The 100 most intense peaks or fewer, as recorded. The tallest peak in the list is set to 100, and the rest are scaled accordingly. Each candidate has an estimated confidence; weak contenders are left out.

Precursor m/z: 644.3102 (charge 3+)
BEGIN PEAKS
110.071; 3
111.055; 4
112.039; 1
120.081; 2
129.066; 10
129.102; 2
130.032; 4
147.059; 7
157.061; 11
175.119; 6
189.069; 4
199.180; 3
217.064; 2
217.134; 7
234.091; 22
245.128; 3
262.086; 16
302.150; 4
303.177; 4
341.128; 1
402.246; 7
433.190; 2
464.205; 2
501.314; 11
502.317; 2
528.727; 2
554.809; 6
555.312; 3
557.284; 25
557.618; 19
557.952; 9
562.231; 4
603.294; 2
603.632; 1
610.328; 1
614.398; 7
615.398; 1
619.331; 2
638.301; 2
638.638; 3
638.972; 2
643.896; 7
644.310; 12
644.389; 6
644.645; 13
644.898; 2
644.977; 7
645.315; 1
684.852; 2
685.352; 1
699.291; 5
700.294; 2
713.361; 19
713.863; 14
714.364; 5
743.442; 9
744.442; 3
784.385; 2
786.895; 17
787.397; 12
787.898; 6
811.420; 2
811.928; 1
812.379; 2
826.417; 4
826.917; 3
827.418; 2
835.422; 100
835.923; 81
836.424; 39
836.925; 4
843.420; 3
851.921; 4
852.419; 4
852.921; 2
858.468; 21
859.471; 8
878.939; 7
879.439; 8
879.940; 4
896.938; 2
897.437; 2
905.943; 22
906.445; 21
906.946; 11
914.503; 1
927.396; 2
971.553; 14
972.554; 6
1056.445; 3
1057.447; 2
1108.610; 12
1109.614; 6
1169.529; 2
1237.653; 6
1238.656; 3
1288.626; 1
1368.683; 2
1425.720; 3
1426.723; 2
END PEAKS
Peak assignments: 175.119 [y1], 303.177 [y2], 402.246 [y3], 501.314 [y4], 614.398 [y5], 743.442 [y6], 858.468 [y7], 971.553 [y8], 1108.610 [y9], 554.809 [y9^2], 1237.653 [y10], 619.331 [y10^2], 1368.683 [y11], 684.852 [y11^2], 1425.720 [y12], 713.361 [y12^2], 786.895 [y13^2], 835.422 [y14^2], 557.284 [y14^3], 878.939 [y15^2], 262.086 [b2], 610.328 [y10-H2O^2], 826.417 [y14-H2O^2], 341.128 [b3-H2O], 147.059 [a1], 234.091 [a2], 638.301 [precursor-H2O^3], 638.638 [precursor-NH3^3], 644.310 [precursor^3], 189.069 [int. GM], 217.134 [int. PF-CO], 245.128 [int. PF], 302.150 [int. PFG], 433.190 [int. PFGM], 562.231 [int. PFGME], 699.291 [int. PFGMEH], 110.071 [Imm-H], 120.081 [Imm-F], 502.317 [y4 iso1], 555.312 [y9^2 iso1], 557.618 [y14^3 iso1], 557.952 [y14^3 iso2], 615.398 [y5 iso1], 638.972 [precursor-NH3^3 iso1], 644.645 [precursor^3 iso1], 644.977 [precursor^3 iso2], 645.315 [precursor^3 iso3], 685.352 [y11^2 iso1], 700.294 [int. PFGMEH iso1], 713.863 [y12^2 iso1], 714.364 [y12^2 iso2], 744.442 [y6 iso1], 787.397 [y13^2 iso1], 787.898 [y13^2 iso2], 826.917 [y14-H2O^2 iso1], 827.418 [y14-H2O^2 iso2], 835.923 [y14^2 iso1], 836.424 [y14^2 iso2], 836.925 [y14^2 iso3], 859.471 [y7 iso1], 879.439 [y15^2 iso1], 879.940 [y15^2 iso2], 972.554 [y8 iso1], 1109.614 [y9 iso1], 1238.656 [y10 iso1], 1426.723 [y12 iso1]
Candidates:
* C(pam)SPFGMEHLDEIVVQR - 90%
Chemical formula: C83H131N23O26S2; From protein: Mitotic chromosome and X-chromosome-associated protein mix-1 (mix-1, Q09591); Location: 86-101; Neutral mass: 1929.909 Da; Residues whose order the peaks leave open: none

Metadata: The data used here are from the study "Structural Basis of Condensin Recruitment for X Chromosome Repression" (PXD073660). Origin (species): Caenorhabditis elegans. Conditions of this sample: treatment: BS3 cross-linking; dose: 0.5 mM BS3; extract: in-gel trypsin digest of cross-linked bands. Enzymatic digestion was performed using trypsin. What were the spectra measured on? Orbitrap Ascend.